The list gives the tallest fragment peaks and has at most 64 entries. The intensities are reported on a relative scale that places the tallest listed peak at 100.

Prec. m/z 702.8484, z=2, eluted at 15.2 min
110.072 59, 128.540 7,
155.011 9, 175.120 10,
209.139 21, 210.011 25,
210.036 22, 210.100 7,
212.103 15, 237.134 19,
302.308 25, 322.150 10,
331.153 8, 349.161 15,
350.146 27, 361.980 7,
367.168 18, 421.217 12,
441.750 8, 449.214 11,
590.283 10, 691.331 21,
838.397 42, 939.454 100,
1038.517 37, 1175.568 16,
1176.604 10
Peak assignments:
175.120	y_1 +R
590.283	y_5
691.331	y_6 +T
838.397	y_7 +F
939.454	y_8 +T
1038.517	y_9 +V
1175.568	y_10 +H
367.168	b_3 +QTH
212.103	b_2-H2O
349.161	b_3-H2O
350.146	b_3-NH3
449.214	b_4-NH3
209.139	int HV-CO
237.134	int HV
110.072	immonium H
Peptide call: QTHVTFTGETQR, 99%
PTMs: none | Error: +2.1 ppm | Cleavages seen: 7 of 11 | Protein match: Vacuolar proton pump subunit B (G6F51_008970, A0A9P7BSX9) | Position in protein: 92-103 | Taxon: Rhizopus oryzae | Measured neutral mass: 1403.682 Da

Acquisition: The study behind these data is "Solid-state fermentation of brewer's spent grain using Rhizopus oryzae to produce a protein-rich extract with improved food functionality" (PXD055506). Species listed for the study: Hordeum vulgare and Rhizopus arrhizus. Recorded for this sample: treatment: solid-state fermentation with Rhizopus oryzae; material: brewer's spent grain. Protein digestion was performed with trypsin. Measured on Q Exactive HF (HCD).